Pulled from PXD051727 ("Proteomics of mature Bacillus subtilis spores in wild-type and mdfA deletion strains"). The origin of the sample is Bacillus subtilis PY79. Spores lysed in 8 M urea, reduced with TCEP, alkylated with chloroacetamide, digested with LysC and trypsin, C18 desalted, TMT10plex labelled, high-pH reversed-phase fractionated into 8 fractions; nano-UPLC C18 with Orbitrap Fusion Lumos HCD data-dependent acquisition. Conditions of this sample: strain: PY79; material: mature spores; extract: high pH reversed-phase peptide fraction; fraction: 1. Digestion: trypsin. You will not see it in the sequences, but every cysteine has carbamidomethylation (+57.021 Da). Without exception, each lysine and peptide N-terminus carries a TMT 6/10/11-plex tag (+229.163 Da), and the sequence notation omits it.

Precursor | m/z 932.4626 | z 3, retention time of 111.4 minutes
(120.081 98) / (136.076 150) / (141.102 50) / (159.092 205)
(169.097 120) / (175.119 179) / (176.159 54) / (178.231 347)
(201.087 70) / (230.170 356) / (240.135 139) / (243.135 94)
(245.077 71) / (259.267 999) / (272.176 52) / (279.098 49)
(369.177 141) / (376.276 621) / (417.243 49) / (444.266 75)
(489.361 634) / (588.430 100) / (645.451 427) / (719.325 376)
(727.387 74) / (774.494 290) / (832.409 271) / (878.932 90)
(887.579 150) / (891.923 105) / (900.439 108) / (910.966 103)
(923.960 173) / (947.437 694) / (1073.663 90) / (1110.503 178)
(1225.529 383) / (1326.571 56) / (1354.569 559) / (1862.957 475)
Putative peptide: VDCDLDYDEPAAEWLEGVLK (99%)
Mass error: -4.2 ppm
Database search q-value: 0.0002
Protein's organism: Bacillus subtilis
Observed mass: 2794.366 Da
Order not shown by the fragments: V1-D2, C3-D4, P10-E13
Peak assignments: 376.276 -> y1, 489.361 -> y2, 588.430 -> y3, 645.451 -> y4, 774.494 -> y5, 887.579 -> y6, 1073.663 -> y7, 444.266 -> b2, 719.325 -> b4, 832.409 -> b5, 947.437 -> b6, 1110.503 -> b7, 1225.529 -> b8, 1354.569 -> b9, 1326.571 -> a9, 141.102 -> int PA-CO, 169.097 -> int PA, 201.087 -> int AE, 240.135 -> int PAA, 243.135 -> int LE, 245.077 -> int DE, 279.098 -> int DY, 369.177 -> int EPAA, 136.076 -> imm(Y), 159.092 -> imm(W), 230.170 -> tag ion